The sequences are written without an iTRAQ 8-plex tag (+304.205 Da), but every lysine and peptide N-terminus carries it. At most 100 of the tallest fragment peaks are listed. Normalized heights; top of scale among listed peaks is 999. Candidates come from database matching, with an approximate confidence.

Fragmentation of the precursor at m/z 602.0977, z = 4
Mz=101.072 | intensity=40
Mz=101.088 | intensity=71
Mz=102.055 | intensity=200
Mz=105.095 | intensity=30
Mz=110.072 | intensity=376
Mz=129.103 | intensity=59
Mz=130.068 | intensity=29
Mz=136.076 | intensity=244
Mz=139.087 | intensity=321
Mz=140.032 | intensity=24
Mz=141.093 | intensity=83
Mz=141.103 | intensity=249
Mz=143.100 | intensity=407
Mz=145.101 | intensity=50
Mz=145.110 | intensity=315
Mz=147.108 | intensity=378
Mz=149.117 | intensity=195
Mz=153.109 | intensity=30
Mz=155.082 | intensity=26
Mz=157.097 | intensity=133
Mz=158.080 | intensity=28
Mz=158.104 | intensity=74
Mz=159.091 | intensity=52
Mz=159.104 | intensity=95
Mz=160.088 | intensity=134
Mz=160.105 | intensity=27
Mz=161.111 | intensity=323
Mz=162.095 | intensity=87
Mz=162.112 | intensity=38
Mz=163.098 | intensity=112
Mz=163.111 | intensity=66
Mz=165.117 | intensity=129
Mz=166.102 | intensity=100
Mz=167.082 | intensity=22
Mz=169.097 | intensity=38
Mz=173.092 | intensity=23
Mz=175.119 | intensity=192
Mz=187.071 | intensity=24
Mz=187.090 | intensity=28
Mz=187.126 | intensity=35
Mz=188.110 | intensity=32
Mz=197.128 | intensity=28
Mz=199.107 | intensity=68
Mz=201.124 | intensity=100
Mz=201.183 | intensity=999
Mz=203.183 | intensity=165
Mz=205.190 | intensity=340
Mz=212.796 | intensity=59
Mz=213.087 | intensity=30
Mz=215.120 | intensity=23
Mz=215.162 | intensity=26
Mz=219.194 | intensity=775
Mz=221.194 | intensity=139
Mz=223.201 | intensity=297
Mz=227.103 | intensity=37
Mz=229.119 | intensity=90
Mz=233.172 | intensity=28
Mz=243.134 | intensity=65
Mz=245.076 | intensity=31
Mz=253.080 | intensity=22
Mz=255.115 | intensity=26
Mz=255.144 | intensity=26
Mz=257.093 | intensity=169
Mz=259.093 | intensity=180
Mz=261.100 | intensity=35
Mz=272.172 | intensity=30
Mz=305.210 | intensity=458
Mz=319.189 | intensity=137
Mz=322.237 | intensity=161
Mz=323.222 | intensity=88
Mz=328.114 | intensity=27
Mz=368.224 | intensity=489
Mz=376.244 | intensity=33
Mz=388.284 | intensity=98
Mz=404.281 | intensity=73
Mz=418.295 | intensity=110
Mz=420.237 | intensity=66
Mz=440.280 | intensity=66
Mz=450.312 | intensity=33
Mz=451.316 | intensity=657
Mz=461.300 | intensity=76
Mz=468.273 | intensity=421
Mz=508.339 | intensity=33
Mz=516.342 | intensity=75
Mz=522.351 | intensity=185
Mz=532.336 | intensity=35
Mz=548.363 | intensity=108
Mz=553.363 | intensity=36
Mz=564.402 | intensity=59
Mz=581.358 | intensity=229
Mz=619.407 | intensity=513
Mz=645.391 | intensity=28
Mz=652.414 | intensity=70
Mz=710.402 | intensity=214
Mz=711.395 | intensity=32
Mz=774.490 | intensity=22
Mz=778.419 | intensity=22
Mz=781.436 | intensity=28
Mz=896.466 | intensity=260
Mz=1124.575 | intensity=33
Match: YLEADLDETKPAK (0.99)
Molecular formula: C87[13C]21H177N24[15N]3O33; Calculated monoisotopic mass: 2404.3618 Da; Precursor mass error: -0.0 ppm; Matched intensity: 26%; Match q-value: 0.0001; Source protein: NADH dehydrogenase [ubiquinone] 1 alpha subcomplex subunit 9, mitochondrial (A0A3Q1EFK6); Precursor neutral mass: 2404.362 Da; Order not shown by the fragments: L6-D7, E8-K10
Matched peaks: y1 = 451.316, y3 = 619.407, intact tag = 305.210, b1 = 468.273, b5 = 896.466, immonium Y = 136.076, b2 = 581.358, b3 = 710.402, immonium E = 102.055, y2 = 522.351, a1 = 440.280, a2 = 553.363, b7 = 1124.575, b4 = 781.436, int. DETK = 778.419

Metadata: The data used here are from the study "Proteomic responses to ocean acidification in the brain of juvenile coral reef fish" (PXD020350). The sample analysed here came from Acanthochromis polyacanthus. Conditions of this sample: material: whole brain; time: juvenile, 5 weeks old; extract: protein, tryptic peptides, SCX fractionated; mixed channels: control and elevated CO2 (short-term, long-term, inter-generational) for sensitive and tolerant parental phenotypes. Peptides were generated by digestion with trypsin. Instrument for these spectra: Q Exactive HF.